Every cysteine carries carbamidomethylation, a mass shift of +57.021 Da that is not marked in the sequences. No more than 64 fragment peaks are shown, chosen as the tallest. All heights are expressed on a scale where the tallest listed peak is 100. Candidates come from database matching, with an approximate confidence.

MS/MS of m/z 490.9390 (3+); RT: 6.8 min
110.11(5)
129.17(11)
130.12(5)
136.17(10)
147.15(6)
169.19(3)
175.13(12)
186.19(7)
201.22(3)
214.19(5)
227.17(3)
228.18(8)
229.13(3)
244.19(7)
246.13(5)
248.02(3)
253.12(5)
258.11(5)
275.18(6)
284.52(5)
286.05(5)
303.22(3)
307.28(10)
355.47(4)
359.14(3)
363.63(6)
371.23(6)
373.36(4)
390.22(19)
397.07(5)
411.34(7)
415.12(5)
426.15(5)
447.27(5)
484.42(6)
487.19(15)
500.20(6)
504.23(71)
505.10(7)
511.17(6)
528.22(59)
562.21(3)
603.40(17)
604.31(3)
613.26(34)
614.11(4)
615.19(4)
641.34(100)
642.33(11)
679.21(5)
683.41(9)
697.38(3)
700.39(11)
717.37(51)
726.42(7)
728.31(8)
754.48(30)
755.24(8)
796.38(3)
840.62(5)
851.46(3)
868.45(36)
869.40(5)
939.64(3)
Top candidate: LREELINVNSQR - 0.99
Chemical formula: C61H107N21O21
Precursor mass error: +0.1 ppm
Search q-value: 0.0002
Neutral mass: 1469.795 Da
Annotation: 175.13: y1, 303.22: y2, 371.23: a3, 390.22: y3, 484.42: b8^2, 487.19: y4-NH3, 504.23: y4, 505.10: y4 13C, 528.22: b4, 603.40: y5, 604.31: y5 13C, 641.34: b5, 642.33: b5 13C, 700.39: y6-NH3, 717.37: y6, 754.48: b6, 851.46: b7-NH3, 868.45: b7, 869.40: b7 13C

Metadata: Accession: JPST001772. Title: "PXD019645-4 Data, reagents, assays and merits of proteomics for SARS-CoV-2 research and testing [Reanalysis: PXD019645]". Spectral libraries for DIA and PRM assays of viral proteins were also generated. Cleaved with trypsin. Mass spectrometer used: Orbitrap Fusion Lumos. The fragment scans are low resolution (about ±0.5 m/z).